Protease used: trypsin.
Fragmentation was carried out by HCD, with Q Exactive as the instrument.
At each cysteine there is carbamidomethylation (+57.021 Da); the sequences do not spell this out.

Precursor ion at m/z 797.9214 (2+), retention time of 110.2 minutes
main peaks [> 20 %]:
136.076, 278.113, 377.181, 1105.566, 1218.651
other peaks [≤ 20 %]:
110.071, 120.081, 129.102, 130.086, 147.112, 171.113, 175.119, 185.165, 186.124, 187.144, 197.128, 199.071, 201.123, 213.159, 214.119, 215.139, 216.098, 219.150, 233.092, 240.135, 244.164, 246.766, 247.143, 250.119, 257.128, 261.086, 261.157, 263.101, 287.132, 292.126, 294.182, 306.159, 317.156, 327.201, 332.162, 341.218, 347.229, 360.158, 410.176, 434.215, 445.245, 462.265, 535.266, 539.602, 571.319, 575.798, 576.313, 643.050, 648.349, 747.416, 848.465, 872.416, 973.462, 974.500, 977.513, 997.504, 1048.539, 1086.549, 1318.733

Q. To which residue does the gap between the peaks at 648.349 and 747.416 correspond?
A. For a gap of 99.067, the match is valine (V), with residue mass 99.068.

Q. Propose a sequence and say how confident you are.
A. YNVLGAETVLTQMR
Estimated confidence: fairly confident, 90%

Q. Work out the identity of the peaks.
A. 136.08 Y immonium, 171.11 int LG, 175.12 y(1), 185.17 int VL-CO, 186.12 int NV-CO, 187.14 int LT-CO, 197.13 int LT-H2O, 201.12 int TV, 213.16 int VL, 214.12 int NV, 215.14 int LT, 250.12 a(2), 261.09 b(2)-NH3, 278.11 b(2), 306.16 y(2), 327.20 int NVL, 341.22 int VLGA, 360.16 b(3)-NH3, 377.18 b(3), 434.22 y(3), 535.27 y(4), 648.35 y(5), 747.42 y(6), 848.47 y(7), 977.51 y(8), 1048.54 y(9), 1105.57 y(10), 1218.65 y(11)

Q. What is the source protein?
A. Heterogeneous nuclear ribonucleoprotein U-like protein 2 (Hnrnpul2, Q00PI9), residues 479 to 492.

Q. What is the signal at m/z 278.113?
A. Peak m/z 278.113 -> b(2): the first 2 residues (YN), charge 1+.

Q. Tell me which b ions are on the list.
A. b2 and b3.